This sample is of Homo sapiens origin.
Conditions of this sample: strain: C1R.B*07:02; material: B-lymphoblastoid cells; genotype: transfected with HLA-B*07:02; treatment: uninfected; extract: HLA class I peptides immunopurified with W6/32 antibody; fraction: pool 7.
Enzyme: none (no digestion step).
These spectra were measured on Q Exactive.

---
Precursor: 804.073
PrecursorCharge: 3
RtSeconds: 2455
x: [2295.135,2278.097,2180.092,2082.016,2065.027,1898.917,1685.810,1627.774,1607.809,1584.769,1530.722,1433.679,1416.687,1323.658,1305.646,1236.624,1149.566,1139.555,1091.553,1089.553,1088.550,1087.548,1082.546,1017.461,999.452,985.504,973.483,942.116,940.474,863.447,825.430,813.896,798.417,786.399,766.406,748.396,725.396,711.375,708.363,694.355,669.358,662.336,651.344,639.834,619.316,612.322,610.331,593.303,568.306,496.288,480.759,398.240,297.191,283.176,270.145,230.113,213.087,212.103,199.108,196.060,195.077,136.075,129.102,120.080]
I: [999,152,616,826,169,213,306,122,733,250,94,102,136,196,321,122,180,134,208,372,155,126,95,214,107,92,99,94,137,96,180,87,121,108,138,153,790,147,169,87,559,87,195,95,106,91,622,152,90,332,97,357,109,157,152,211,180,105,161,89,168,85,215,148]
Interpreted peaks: y2+ at 230.113 | y7+ at 725.396 | y9+ at 940.474 | y10+ at 1087.548 | b2+ at 199.108 | b3+ at 270.145 | b4+ at 398.240 | b7+ at 669.358 | b8+ at 766.406 | b9+ at 863.447 | b10++ at 480.759 | b11+ at 1089.553 | b12+ at 1236.624 | b13+ at 1323.658 | b13++ at 662.336 | b15+ at 1584.769 | b16+ at 1685.810 | b20+ at 2082.016 | b22+ at 2295.135 | y2-H2O+ at 212.103 | y2-NH3+ at 213.087 | y7-NH3+ at 708.363 | y13-NH3+ at 1433.679 | y14-NH3+ at 1530.722 | y15-NH3+ at 1627.774 | y15-H2O++ at 813.896 | y18-NH3+ at 1898.917 | b7-H2O+ at 651.344 | b8-H2O+ at 748.396 | b13-H2O+ at 1305.646 | b20-NH3+ at 2065.027 | b21-NH3++ at 1082.546 | b22-NH3+ at 2278.097 | b22-NH3++ at 1139.555 | int. PGK at 283.176 | int. PAK at 297.191 | int. PGKNV at 496.288 | int. PAKPSS at 568.306 | int. PGKNVN at 610.331 | imm F at 120.080 | y10+ 13C at 1088.550
Putative peptide: TPAKPSSPPPEFSFNTPGKNVNP
Estimated confidence: confident, 99%
Modifications: none
Monoisotopic mass: 2409.1965 Da
Bonds covered: 16 of 22
Precursor neutral mass: 2409.197 Da
Order not fixed by the main ion series: T1-P2, P5-S7, P17-N20